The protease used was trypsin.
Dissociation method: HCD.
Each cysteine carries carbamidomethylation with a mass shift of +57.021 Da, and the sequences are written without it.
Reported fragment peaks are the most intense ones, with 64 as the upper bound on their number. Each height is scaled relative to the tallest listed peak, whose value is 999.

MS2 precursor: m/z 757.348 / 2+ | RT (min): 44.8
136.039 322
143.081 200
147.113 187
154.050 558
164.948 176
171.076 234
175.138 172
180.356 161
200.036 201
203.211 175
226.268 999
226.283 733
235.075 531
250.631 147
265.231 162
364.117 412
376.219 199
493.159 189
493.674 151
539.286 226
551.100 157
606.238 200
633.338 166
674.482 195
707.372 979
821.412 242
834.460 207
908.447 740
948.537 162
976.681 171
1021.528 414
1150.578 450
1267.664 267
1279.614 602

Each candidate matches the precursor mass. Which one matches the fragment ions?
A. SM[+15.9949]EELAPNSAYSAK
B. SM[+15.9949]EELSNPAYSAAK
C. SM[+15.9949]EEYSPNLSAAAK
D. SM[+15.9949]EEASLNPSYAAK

Best fit: B

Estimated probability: 99%
Ion assignments: 143.081 = int AA; 147.113 = y1; 171.076 = b2-CH4SO; 235.075 = b2; 364.117 = b3; 376.219 = y4; 493.159 = b4; 539.286 = y5; 606.238 = b5; 707.372 = y7; 821.412 = y8; 908.447 = y9; 1021.528 = y10; 1150.578 = y11; 1279.614 = y12